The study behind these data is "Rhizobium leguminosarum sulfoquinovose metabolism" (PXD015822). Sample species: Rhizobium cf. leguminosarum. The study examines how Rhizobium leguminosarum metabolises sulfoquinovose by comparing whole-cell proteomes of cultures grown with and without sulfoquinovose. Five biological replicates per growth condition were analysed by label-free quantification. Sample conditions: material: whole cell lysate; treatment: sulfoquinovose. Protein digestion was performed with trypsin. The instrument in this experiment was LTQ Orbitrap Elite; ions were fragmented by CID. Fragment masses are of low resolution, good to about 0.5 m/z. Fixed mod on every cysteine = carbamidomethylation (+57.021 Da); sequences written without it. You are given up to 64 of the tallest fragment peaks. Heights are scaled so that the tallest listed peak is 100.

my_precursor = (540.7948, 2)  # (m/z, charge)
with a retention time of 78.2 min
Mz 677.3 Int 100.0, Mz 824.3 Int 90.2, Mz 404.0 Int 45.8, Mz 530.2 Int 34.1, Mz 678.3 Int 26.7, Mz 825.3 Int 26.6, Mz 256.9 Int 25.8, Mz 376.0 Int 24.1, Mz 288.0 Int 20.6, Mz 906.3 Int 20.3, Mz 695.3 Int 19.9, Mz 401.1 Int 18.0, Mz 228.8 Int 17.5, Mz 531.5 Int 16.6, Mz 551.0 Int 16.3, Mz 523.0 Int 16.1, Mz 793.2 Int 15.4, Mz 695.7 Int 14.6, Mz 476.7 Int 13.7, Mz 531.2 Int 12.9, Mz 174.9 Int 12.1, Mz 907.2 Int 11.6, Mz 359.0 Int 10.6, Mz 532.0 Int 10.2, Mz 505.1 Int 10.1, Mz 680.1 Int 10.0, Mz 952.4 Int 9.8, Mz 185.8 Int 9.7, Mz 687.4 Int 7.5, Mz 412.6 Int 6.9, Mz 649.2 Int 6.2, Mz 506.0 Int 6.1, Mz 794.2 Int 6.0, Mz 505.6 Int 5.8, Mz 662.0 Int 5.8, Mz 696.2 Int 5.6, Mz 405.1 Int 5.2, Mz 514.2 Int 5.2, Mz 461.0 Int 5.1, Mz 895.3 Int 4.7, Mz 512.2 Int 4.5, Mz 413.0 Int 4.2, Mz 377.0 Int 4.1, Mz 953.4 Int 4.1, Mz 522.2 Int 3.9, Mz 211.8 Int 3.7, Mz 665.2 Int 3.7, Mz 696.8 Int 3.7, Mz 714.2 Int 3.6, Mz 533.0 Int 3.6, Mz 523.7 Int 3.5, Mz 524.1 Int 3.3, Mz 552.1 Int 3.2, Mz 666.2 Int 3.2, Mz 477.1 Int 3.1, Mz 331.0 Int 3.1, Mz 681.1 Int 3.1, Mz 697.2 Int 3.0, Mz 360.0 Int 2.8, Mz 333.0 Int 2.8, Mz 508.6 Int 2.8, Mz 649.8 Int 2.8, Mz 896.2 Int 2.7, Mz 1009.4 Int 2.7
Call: AGGAFFELIR - 0.99
PTMs: none
Chemical formula: C51H77N13O13
Mass error: -1.2 ppm
Intensity explained: 76%
Bond coverage: 9 of 9
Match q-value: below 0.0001
Source protein: thiazole synthase (DLJ82_7230, A0A2Z4YSX4)
Residues the ladder does not order: none
Explained peaks:
174.9: y1
288.0: y2
401.1: y3
530.2: y4
677.3: y5
824.3: y6
412.6: y6++
895.3: y7
952.4: y8
476.7: y8++
1009.4: y9
505.1: y9++
185.8: b3
256.9: b4
404.0: b5
551.0: b6
680.1: b7
793.2: b8
906.3: b9
512.2: y4-H2O
662.0: b7-H2O
376.0: a5
531.5: precursor-H2O++
405.1: b5 isotope
531.2: y4 isotope
552.1: b6 isotope
678.3: y5 isotope
681.1: b7 isotope
794.2: b8 isotope
825.3: y6 isotope
896.2: y7 isotope
907.2: b9 isotope
953.4: y8 isotope